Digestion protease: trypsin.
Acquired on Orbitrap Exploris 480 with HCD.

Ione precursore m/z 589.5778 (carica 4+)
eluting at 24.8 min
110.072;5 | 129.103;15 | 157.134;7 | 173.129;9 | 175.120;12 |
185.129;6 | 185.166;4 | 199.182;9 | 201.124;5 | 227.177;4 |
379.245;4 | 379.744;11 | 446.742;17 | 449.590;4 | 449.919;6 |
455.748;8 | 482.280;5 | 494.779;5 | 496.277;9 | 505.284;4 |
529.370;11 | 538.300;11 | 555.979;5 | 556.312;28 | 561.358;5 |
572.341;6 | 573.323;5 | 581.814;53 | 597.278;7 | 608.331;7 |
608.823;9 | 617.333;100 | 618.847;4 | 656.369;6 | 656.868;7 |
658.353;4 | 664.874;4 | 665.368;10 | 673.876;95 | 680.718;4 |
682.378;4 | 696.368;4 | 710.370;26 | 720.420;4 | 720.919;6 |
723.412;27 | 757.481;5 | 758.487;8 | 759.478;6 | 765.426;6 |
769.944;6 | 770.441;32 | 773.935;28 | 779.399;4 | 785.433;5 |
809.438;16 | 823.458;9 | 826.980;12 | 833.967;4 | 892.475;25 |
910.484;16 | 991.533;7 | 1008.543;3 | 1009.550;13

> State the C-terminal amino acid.
Arginine, written R.

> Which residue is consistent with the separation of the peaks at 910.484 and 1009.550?
That is a gap of 99.066, so it matches valine (V) (residue mass 99.068).

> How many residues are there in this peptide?
22 residues in total.

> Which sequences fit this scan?
IAM[+15.9949]HAGIVTVLASSSEKDVVRR
Match confidence: near certain

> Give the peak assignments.
110.07 (Imm-H), 157.13 (a2+), 173.13 (int(VT-CO)), 175.12 (y1+), 185.13 (b2+), 201.12 (int(VT)), 446.74 (b9-H2O++), 449.59 (y12+++), 455.75 (b9++), 494.78 (y8++), 496.28 (b10-H2O++), 505.28 (b10++), 538.30 (y9++), 581.81 (y10++), 597.28 (b6+), 608.33 (y11-H2O++), 608.82 (y11-NH3++), 617.33 (y11++), 664.87 (y12-H2O++), 665.37 (y12-NH3++), 673.88 (y12++), 682.38 (a7+), 710.37 (b7+), 723.41 (y13++), 765.43 (y14-NH3++), 773.94 (y14++), 809.44 (b8+), 892.48 (b9-H2O+), 910.48 (b9+), 1009.55 (b10+)

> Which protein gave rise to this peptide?
Glutamate 5-kinase (proB, A0A1M6FHX1, Desulfofundulus thermosubterraneus), residues 229 to 250.

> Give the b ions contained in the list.
b2, b6, b7, b8, b9 and b10.

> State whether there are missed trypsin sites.
2 found, after K17 and R21.